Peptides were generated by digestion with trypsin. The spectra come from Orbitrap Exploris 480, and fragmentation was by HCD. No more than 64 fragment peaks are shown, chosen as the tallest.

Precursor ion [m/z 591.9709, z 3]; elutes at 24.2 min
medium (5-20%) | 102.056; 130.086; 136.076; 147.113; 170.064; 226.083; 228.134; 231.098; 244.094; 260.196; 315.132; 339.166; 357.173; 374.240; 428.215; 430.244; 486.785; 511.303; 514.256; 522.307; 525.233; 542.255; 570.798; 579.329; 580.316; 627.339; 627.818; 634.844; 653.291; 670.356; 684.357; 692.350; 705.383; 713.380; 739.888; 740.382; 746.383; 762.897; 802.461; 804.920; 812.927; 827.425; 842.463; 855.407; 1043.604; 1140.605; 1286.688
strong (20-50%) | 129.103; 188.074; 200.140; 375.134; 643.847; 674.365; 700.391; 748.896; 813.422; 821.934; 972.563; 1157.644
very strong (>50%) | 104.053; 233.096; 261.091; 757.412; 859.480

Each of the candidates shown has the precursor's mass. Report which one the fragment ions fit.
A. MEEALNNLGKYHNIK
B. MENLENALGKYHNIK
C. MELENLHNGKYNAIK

B; MENLENALGKYHNIK. b and y ions with a match: 13 for A, 21 for B and 7 for C.

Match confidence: confident
Assignments: 147.113 (y1), 260.196 (y2), 374.240 (y3), 511.303 (y4), 674.365 (y5), 802.461 (y6), 859.480 (y7), 430.244 (y7^2), 972.563 (y8), 486.785 (y8^2), 1043.604 (y9), 522.307 (y9^2), 1157.644 (y10), 579.329 (y10^2), 1286.688 (y11), 643.847 (y11^2), 700.391 (y12^2), 757.412 (y13^2), 821.934 (y14^2), 261.091 (b2), 375.134 (b3), 129.103 (y1-H2O), 130.086 (y1-NH3), 634.844 (y11-H2O^2), 748.896 (y13-NH3^2), 812.927 (y14-H2O^2), 813.422 (y14-NH3^2), 233.096 (a2), 200.140 (int(NL-CO)), 226.083 (int(EN-H2O)), 228.134 (int(NL)), 244.094 (int(EN)), 315.132 (int(ENA)), 428.215 (int(LENA)), 102.056 (imm E), 104.053 (imm M), 136.076 (imm Y)